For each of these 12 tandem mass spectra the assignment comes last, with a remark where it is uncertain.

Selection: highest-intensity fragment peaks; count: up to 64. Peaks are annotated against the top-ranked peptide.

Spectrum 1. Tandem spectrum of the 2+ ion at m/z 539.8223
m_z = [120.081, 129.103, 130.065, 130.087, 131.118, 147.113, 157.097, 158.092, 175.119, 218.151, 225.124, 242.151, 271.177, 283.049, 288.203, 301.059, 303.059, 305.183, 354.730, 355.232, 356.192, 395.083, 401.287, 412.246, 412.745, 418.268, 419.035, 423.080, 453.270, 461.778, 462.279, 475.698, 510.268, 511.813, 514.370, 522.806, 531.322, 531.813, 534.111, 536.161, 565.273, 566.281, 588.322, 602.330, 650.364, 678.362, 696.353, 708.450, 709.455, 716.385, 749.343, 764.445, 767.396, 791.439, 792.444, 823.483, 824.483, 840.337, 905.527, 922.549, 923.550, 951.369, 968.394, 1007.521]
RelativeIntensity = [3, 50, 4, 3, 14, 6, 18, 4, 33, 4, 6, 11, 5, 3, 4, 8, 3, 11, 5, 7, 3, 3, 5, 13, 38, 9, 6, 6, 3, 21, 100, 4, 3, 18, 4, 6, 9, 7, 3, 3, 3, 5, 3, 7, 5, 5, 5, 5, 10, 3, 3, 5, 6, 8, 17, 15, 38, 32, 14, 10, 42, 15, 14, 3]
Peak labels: y1 +R (175.119); y2 +L (288.203); y3 +L (401.287); y4 +L (514.370); y5 +H(+57.02) (708.450); y5²⁺ (354.730); y6 +D (823.483); y6²⁺ (412.246); y7 +V (922.549); y7²⁺ (461.778); b2 +GV (157.097); b5 +VDH(+57.02) (565.273); b6 +L (678.362); b7 +L (791.439); y1-NH3 (158.092); y2-NH3 (271.177); y7-NH3 (905.527); y7-NH3²⁺ (453.270); a2 (129.103); a6 (650.364)
Interpretation: GVVDH(+57.02)LLLR (prob. 75%)
Neutral mass: 1077.630 Da

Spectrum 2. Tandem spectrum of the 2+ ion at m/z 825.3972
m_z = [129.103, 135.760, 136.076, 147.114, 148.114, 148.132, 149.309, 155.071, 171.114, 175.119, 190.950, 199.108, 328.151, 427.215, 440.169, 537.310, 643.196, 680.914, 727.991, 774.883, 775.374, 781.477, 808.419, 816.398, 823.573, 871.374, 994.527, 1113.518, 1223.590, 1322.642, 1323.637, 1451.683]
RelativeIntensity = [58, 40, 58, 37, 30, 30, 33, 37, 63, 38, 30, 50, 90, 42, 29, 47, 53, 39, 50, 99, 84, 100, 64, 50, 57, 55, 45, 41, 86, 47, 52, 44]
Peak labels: nothing assigned
Interpretation: no confident match
Neutral mass: 1648.780 Da

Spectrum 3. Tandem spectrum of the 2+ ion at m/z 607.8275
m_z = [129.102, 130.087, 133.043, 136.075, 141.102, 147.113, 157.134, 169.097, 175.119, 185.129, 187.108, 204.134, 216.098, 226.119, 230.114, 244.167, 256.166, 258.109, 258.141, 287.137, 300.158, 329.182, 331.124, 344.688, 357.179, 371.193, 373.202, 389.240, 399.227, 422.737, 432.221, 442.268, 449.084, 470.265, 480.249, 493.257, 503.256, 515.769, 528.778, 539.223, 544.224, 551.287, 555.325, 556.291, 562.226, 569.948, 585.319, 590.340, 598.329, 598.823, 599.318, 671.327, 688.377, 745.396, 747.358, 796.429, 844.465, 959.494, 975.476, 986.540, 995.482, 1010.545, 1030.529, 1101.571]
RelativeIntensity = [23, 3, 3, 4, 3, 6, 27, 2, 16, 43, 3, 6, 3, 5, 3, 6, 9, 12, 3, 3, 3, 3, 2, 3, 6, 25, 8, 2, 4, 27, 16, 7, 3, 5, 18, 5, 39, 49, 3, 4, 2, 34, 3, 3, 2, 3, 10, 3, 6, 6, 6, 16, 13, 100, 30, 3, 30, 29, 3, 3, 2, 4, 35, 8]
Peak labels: y1 +R (175.119); y4 +GAE (432.221); y5 +A (503.256); y6 +K(+57.02) (688.377); y6²⁺ (344.688); y7 +G (745.396); y7²⁺ (373.202); y8 +V (844.465); y8²⁺ (422.737); y9 +D (959.494); y9²⁺ (480.249); y10 +A (1030.529); y10²⁺ (515.769); y11 +A (1101.571); y11²⁺ (551.287); b2 +LA (185.129); b3 +A (256.166); b4 +D (371.193); b5 +V (470.265); y2-NH3 (287.137); a2 (157.134); a5 (442.268); precursor-H2O²⁺ (598.823); precursor-NH3²⁺ (599.318); internal AAD (258.109); internal AADV (357.179)
Interpretation: LAADVGK(+57.02)AGAER (prob. 90%)
Calculated monoisotopic mass: 1213.6415 Da | Source protein: ADP/ATP translocase 2 (SLC25A5, P05141) | Neutral mass: 1213.640 Da

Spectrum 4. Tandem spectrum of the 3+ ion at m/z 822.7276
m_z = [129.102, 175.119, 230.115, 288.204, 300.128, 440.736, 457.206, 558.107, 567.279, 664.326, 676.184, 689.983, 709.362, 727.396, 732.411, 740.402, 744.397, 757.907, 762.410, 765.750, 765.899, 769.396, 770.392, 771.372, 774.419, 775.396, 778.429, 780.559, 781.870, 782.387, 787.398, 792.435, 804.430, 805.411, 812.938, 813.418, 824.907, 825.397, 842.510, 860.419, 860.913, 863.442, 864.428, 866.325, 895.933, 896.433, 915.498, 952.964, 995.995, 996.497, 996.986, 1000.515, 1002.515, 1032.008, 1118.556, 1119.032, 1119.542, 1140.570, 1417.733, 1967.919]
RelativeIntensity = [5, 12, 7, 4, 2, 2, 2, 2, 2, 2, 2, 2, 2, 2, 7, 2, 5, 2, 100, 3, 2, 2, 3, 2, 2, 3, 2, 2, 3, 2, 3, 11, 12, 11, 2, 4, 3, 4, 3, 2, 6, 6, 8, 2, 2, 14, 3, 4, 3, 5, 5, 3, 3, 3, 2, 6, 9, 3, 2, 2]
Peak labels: y1 +R (175.119); y5 (567.279); y8 +PQA (863.442); y9 +H (1000.515); y14²⁺ (781.870); y15²⁺ +S (825.397); y16²⁺ +A (860.913); y17²⁺ +A (896.433); y18²⁺ +L (952.964); y19²⁺ +S (996.497); y20²⁺ +A (1032.008); y22²⁺ +SS (1119.032); b2 +TQ (230.115); b5-H2O (457.206); y22²⁺+i (1119.542)
Interpretation: TQSSASLAASYAAQ(+0.98)QHPQAAASYR (prob. 45%); else TQSSASLAASYAAQQ(+0.98)HPQAAASYR (prob. 40%)
Same sequence; the site is what is uncertain.
Source protein: RNA-binding protein 14 (RBM14, Q96PK6) | Neutral mass: 2465.161 Da

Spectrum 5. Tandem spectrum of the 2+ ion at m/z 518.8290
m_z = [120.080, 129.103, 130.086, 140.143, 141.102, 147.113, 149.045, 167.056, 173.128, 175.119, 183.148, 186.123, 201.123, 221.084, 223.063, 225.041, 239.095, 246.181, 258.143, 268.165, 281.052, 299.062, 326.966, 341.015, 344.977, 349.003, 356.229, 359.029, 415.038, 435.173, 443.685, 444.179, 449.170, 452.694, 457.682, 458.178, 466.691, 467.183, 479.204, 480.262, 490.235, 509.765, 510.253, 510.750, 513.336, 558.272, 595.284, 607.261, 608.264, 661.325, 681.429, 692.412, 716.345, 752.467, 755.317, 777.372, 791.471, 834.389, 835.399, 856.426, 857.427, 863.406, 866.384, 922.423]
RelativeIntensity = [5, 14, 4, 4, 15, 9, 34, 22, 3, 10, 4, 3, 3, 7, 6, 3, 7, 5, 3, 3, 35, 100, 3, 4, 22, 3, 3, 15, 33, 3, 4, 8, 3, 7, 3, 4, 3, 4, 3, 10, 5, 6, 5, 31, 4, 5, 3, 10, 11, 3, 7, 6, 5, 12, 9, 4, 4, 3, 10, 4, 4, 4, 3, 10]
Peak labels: y1 +K (147.113); y2 +V (246.181); y5 +PAV (513.336); y7 +PA (681.429); y8 +A (752.467); b3 +K(+57.02)VA (356.229); b7 (692.412); b8 +V (791.471); y1-H2O (129.103); y1-NH3 (130.086); b2-NH3 (268.165)
Interpretation: K(+57.02)VAPAPAVVK (prob. 30%); else (+57.02)-KVAPAPAVVK (prob. 10%)
Same sequence; the site is what is uncertain.
Neutral mass: 1035.643 Da

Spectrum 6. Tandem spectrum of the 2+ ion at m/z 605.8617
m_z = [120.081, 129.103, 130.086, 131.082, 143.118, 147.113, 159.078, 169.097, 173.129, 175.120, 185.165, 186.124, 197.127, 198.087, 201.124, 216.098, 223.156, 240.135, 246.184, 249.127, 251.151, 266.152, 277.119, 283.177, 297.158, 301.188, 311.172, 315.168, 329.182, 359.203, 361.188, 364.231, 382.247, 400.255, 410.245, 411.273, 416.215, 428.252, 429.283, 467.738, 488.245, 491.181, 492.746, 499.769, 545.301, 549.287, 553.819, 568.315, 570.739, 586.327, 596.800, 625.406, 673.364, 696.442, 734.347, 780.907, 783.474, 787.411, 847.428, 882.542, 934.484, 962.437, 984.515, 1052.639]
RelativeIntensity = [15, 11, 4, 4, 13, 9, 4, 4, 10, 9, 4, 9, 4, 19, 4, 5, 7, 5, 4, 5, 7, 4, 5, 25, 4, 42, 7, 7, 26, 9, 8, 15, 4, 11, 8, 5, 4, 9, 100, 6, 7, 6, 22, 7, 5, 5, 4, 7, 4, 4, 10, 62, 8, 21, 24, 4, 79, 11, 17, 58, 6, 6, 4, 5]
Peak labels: y1 +K (147.113); y3 +PK(+57.02) (429.283); y5 +PV (625.406); y6 +A (696.442); y7 +S (783.474); y8 +V (882.542); y10 +GI (1052.639); b2 +GT (159.078); b3 +G (216.098); b4 +I (329.182); b5 +V (428.252); b7 +SA (586.327); y1-H2O (129.103); y1-NH3 (130.086); y3-H2O (411.273); b3-H2O (198.087); b4-H2O (311.172); b5-H2O (410.245); b7-H2O (568.315); a2 (131.082); a4 (301.188); a5 (400.255); internal AP (169.097); internal PV (197.127); internal PK(+57.02) (283.177); internal VPK(+57.02) (382.247)
Interpretation: GTGIVSAPVPK(+57.02)K (prob. 75%)
Neutral mass: 1209.709 Da

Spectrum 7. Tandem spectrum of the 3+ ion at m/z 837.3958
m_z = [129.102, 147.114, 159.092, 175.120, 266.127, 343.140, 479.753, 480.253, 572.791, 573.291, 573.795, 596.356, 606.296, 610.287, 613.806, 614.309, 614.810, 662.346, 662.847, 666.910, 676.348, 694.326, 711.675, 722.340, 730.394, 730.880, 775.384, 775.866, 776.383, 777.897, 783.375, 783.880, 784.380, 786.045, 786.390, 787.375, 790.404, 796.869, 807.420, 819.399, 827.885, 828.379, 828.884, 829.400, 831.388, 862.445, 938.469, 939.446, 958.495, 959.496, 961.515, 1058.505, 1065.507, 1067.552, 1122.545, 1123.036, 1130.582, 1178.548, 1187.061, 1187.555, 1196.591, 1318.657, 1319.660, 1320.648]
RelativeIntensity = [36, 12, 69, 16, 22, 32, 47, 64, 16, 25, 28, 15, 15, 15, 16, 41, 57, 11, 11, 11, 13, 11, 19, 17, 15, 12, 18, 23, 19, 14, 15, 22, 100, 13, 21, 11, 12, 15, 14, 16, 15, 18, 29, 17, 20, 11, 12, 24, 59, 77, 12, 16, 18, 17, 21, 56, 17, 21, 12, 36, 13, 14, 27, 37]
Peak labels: y1 +R (175.120); y6 (776.383); y7 +Y (939.446); y8 +K (1067.552); y9 +E (1196.591); y10²⁺ +K (662.847); y12²⁺ +TE (777.897); y17²⁺ (1058.505); y18²⁺ +E (1123.036); y19²⁺ +Q (1187.061); b2 +HQ (266.127); b6 (694.326); b12²⁺ (722.340); b13²⁺ +K (786.390); y19-NH3²⁺ (1178.548); precursor-H2O³⁺ (831.388)
Interpretation: HQEGEIFDTEKEKYEITEQ(+0.98)R (prob. 95%)
Calculated monoisotopic mass: 2509.1609 Da | Source protein: Large ribosomal subunit protein eL6 (RPL6, Q02878) | Neutral mass: 2509.166 Da

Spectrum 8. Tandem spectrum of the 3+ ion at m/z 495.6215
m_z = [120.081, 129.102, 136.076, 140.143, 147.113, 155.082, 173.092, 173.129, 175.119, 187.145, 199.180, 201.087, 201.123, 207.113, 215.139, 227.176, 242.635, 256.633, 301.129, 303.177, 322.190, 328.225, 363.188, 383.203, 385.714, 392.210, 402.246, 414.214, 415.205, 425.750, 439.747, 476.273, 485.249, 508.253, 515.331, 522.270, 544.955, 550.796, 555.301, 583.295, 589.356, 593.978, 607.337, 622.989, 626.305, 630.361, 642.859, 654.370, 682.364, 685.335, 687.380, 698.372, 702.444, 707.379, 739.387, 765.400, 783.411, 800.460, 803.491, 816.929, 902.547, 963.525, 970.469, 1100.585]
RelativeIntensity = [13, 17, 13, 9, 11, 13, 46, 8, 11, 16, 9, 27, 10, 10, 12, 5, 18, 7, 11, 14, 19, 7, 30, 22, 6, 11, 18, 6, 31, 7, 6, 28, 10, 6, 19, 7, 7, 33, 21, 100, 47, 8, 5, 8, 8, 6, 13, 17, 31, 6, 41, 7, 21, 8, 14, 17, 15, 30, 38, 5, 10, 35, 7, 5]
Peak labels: y1 +K (147.113); y3 +SE (363.188); y4 +I (476.273); y5 +L (589.356); y6 +L (702.444); y7 +T (803.491); y7²⁺ (402.246); b4 (415.205); b5²⁺ +P (256.633); b6 +A (583.295); b7 +V (682.364); b8 +T (783.411); b8²⁺ (392.210); y1-H2O (129.102); y3-H2O²⁺ (173.092); b8-H2O (765.400); b8-H2O²⁺ (383.203); b9-H2O²⁺ (439.747); a6 (555.301); a7 (654.370); internal VT-CO (173.129); internal TL-CO (187.145); internal LL-CO (199.180); internal VT (201.123); internal TL (215.139); internal LL (227.176); internal TLL (328.225)
Interpretation: (+57.02)-RGGSPAVTLLISEK (prob. 50%)
Neutral mass: 1483.843 Da

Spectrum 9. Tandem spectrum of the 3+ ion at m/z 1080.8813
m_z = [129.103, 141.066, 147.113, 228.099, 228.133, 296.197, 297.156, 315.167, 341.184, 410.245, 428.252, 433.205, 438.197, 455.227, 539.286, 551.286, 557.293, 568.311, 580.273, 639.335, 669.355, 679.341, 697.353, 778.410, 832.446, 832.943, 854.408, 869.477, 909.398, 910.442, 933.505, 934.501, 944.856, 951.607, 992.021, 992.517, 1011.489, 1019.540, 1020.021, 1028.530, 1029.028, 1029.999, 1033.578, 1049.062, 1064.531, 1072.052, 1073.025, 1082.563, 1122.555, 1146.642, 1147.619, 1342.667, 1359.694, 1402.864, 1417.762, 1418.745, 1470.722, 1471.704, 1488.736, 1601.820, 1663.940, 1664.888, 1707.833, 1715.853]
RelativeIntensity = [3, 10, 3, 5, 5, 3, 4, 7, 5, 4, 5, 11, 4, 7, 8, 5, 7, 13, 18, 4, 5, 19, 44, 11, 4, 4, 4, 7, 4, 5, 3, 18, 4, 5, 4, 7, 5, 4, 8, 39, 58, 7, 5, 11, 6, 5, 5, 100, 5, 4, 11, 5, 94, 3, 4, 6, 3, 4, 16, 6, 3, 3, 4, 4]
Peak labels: nothing assigned
Interpretation: unidentified
Neutral mass: 3239.622 Da

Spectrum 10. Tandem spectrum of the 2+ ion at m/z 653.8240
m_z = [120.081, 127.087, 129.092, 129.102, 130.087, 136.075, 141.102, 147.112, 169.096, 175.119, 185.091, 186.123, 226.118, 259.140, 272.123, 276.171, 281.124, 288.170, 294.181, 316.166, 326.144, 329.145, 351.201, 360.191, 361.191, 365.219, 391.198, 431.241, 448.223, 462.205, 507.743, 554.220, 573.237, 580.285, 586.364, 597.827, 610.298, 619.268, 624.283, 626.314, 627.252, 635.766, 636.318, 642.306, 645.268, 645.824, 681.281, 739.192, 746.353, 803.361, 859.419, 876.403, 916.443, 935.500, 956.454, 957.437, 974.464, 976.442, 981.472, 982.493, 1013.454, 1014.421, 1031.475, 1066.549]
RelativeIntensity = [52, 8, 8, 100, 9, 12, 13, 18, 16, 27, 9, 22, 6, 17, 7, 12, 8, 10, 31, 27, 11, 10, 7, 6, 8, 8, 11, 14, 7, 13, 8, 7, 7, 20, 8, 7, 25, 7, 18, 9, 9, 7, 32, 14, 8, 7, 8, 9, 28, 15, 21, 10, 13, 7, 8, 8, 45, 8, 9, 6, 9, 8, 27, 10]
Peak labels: y1 +K (147.112); y2 +F (294.181); y3 +H (431.241); y5 +E(+57.02)E (746.353); y6 +G (803.361); y7 +L (916.443); y8 +D (1031.475); y9²⁺ +K (580.285); b2 +FK (276.171); b3 +D (391.198); b7 (876.403); b8 +H (1013.454); y1-H2O (129.102); y1-NH3 (130.087); b2-NH3 (259.140); immonium F (120.081)
Interpretation: FKDLGE(+57.02)EHFK (prob. 30%); else FKDLGEE(+57.02)HFK (prob. 30%); else FK(+57.02)DLGEEHFK (prob. 5%)
Same sequence; the site is what is uncertain.
Neutral mass: 1305.633 Da

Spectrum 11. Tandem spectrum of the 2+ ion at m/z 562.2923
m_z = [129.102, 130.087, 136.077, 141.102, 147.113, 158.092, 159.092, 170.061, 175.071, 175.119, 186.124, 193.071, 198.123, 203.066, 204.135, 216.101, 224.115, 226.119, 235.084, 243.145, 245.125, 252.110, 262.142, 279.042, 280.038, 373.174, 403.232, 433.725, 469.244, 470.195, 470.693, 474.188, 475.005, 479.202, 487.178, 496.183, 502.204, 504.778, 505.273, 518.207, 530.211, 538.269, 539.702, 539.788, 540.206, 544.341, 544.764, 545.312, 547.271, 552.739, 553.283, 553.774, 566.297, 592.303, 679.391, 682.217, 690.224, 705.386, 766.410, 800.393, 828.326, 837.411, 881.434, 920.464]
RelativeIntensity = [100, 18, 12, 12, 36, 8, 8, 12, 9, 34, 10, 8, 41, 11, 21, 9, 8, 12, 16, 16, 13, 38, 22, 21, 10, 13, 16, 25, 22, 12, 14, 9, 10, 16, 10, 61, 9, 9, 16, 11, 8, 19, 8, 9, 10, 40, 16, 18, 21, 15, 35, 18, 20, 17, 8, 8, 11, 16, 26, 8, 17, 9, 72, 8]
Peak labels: y1 +K (147.113); y2 +G (204.135); y4 +AQ (403.232); y5 +Y (566.297); y7 +SL (766.410); y8 +D (881.434); y9²⁺ +K (505.273); b2 +(+57.02)-GK (243.145); b8 (920.464); y1-H2O (129.102); y1-NH3 (130.087); y2-H2O (186.124); b2-NH3 (226.119); precursor-H2O²⁺ (553.283); precursor-NH3²⁺ (553.774); immonium Y (136.077)
Interpretation: (+57.02)-GKDSLYAQGK (prob. 40%); else GK(+57.02)DSLYAQGK (prob. 30%)
Same sequence; the site is what is uncertain.
Neutral mass: 1122.570 Da

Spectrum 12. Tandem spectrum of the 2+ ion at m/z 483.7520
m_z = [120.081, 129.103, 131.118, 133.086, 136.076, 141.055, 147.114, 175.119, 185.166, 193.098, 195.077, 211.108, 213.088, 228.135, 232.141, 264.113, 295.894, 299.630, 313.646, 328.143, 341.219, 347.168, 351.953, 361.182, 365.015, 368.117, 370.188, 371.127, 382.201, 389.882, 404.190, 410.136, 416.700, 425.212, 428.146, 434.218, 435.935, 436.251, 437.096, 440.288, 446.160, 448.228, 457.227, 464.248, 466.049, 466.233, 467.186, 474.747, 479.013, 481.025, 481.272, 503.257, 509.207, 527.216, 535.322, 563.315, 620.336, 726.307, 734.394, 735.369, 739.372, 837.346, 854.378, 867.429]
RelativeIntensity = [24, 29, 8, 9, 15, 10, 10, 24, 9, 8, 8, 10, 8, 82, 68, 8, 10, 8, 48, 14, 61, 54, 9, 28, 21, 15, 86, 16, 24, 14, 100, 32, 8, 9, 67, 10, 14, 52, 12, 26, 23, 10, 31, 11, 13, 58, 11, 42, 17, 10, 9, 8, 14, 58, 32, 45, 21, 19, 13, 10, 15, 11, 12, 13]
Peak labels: nothing assigned
Interpretation: no peptide assigned
Neutral mass: 965.489 Da

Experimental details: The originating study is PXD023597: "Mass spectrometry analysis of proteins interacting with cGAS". Sample species: Homo sapiens. The sample: strain: HEK293A; material: cell lysate immunoprecipitate; extract: S-protein agarose pull-down, SDS-PAGE gel slices, trypsin digest. Protease for the digest: trypsin. Note that the data were acquired on LTQ Orbitrap Elite with HCD fragmentation.